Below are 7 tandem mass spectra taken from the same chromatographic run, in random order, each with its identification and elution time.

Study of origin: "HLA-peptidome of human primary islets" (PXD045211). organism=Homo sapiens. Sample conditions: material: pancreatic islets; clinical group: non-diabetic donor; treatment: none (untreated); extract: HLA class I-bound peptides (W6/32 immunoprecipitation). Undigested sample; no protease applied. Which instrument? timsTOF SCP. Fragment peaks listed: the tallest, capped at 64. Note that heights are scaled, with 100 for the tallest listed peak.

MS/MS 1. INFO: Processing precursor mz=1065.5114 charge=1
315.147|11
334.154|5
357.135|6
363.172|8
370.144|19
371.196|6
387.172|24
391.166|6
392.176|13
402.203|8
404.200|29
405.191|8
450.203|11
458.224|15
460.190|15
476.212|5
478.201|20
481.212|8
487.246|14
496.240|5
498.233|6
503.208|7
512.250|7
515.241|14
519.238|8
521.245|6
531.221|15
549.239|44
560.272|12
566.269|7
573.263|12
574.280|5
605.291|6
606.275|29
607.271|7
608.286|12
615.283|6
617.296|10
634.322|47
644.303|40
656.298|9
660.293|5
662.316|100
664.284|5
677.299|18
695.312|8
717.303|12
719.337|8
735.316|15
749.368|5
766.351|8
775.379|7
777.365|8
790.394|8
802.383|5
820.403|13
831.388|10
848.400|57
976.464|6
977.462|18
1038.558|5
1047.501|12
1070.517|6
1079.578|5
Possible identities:
#1 GEIASGFWQA	99%
Annotated peaks: 363.172 -> internal ASGF | 371.196 -> b4 | 404.200 -> y3 | 458.224 -> b5 | 487.246 -> a6 | 515.241 -> b6 | 519.238 -> internal GFWQ | 608.286 -> y5 | 634.322 -> a7 | 644.303 -> b7-H2O | 662.316 -> b7 | 677.299 -> y6-H2O | 695.312 -> y6 | 766.351 -> y7 | 820.403 -> a8 | 848.400 -> b8 | 976.464 -> b9 | 1047.501 -> p-H2O
tR = 53.6 min

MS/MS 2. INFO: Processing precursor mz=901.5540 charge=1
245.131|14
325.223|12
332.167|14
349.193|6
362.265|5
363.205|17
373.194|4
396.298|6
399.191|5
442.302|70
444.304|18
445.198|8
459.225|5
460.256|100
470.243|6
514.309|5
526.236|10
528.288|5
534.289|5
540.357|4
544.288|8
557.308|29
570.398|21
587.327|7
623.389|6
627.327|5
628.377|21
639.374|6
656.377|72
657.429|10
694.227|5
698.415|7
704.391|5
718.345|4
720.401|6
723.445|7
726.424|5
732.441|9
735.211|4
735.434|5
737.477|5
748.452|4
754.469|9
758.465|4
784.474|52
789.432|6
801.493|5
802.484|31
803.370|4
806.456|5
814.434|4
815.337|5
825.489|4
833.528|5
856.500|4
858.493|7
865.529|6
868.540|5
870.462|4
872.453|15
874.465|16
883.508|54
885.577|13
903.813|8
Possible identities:
#1 PFSKPVKV	99%
Annotated peaks: 245.131 -> b2 | 325.223 -> internal KPV | 363.205 -> internal FSK | 442.302 -> y4 | 460.256 -> b4 | 557.308 -> b5 | 570.398 -> y5 | 628.377 -> a6 | 656.377 -> b6 | 657.429 -> y6 | 784.474 -> b7
tR = 27.3 min

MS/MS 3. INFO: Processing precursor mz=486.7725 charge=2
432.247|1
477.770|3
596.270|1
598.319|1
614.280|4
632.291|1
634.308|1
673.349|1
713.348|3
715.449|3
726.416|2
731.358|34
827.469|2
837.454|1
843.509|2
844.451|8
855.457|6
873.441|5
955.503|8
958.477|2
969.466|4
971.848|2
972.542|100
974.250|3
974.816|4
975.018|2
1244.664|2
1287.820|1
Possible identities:
#1 KLPSDGKEV	99%
Annotated peaks: 432.247 -> y4 | 477.770 -> p-H2O^2 | 598.319 -> b6 | 614.280 -> internal PSDGKE | 634.308 -> y6 | 713.348 -> y7-H2O | 726.416 -> b7 | 731.358 -> y7 | 827.469 -> a8 | 837.454 -> b8-H2O | 844.451 -> y8 | 855.457 -> b8 | 972.542 -> p
tR = 11.9 min

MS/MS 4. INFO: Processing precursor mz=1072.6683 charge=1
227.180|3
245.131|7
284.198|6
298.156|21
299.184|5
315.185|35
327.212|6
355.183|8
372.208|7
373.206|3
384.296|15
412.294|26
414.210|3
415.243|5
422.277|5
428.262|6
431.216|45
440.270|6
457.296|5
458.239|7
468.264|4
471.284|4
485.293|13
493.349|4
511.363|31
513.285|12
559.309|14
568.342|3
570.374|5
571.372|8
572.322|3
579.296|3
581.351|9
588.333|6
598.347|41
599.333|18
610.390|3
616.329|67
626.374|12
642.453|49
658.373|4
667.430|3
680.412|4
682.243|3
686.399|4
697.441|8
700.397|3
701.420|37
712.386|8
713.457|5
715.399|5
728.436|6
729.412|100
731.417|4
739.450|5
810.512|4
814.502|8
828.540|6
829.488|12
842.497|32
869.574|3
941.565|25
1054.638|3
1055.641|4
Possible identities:
#1 MIWKGLIVL	99%
Annotated peaks: 227.180 -> internal LI | 245.131 -> b2 | 284.198 -> internal GLI | 315.185 -> internal WK | 372.208 -> internal WKG | 373.206 -> internal WKG isotope | 412.294 -> internal KGLI | 428.262 -> internal IWK | 431.216 -> b3 | 485.293 -> internal IWKG | 559.309 -> b4 | 588.333 -> a5 | 616.329 -> b5 | 642.453 -> y6 | 701.420 -> a6 | 712.386 -> b6-NH3 | 729.412 -> b6 | 814.502 -> a7 | 828.540 -> y7 | 842.497 -> b7 | 941.565 -> b8 | 1054.638 -> p-H2O | 1055.641 -> p-NH3
tR = 65.9 min

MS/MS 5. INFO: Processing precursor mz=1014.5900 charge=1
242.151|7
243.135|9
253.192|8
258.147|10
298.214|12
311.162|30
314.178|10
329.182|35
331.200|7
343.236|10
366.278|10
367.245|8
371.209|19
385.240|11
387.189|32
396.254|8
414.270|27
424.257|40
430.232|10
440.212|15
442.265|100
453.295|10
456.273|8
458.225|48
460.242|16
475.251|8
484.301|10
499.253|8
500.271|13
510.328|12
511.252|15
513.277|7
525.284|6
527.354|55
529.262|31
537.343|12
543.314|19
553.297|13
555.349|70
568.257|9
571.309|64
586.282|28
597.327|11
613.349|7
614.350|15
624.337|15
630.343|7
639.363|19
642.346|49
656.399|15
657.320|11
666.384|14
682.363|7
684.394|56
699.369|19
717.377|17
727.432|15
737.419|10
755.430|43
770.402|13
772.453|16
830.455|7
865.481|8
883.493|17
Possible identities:
#1 ALISGIEAQL	99%
Annotated peaks: 242.151 -> y2-H2O | 258.147 -> internal ISG | 298.214 -> b3 | 331.200 -> y3 | 385.240 -> b4 | 387.189 -> internal SGIE | 414.270 -> a5 | 424.257 -> b5-H2O | 442.265 -> b5 | 460.242 -> y4 | 527.354 -> a6 | 537.343 -> b6-H2O | 555.349 -> b6 | 630.343 -> y6 | 656.399 -> a7 | 666.384 -> b7-H2O | 684.394 -> b7 | 699.369 -> y7-H2O | 717.377 -> y7 | 727.432 -> a8 | 737.419 -> b8-H2O | 755.430 -> b8 | 830.455 -> y8 | 865.481 -> b9-H2O | 883.493 -> b9
tR = 59.1 min

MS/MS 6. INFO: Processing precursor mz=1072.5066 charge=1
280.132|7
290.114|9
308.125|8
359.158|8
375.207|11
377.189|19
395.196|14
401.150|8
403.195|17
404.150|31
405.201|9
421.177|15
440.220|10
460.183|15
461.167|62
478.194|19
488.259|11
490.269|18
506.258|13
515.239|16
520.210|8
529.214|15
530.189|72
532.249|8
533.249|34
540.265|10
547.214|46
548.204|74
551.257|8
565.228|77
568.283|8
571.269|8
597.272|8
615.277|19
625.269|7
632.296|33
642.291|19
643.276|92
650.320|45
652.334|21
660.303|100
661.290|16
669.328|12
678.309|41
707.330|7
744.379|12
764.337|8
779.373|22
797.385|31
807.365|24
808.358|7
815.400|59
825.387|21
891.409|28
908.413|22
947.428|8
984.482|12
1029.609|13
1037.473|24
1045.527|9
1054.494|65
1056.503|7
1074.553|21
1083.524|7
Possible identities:
#1 QEYGSIFTGA	99%
Annotated peaks: 290.114 -> internal YGS-H2O | 308.125 -> internal YGS | 377.189 -> y4-H2O | 395.196 -> y4 | 421.177 -> b3 | 478.194 -> b4 | 490.269 -> y5-H2O | 547.214 -> b5-H2O | 548.204 -> b5-NH3 | 565.228 -> b5 | 650.320 -> a6 | 652.334 -> y7 | 660.303 -> b6-H2O | 661.290 -> b6-NH3 | 678.309 -> b6 | 797.385 -> y8-H2O | 807.365 -> b7-H2O | 808.358 -> b7-NH3 | 815.400 -> y8 | 825.387 -> b7 | 908.413 -> b8-H2O | 1054.494 -> p-H2O
tR = 47.7 min

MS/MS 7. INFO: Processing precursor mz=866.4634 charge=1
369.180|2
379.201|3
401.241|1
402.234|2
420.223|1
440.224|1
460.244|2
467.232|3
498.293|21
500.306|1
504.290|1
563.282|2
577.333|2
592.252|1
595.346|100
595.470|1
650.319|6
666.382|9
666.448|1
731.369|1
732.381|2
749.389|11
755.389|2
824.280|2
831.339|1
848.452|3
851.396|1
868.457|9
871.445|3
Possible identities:
#1 AEAPPPSVV	99%
Annotated peaks: 369.180 -> b4 | 379.201 -> internal PPPS | 401.241 -> y4 | 498.293 -> y5 | 563.282 -> b6 | 577.333 -> y6-H2O | 595.346 -> y6 | 650.319 -> b7 | 666.382 -> y7 | 731.369 -> b8-H2O | 749.389 -> b8 | 848.452 -> p-H2O
tR = 31.2 min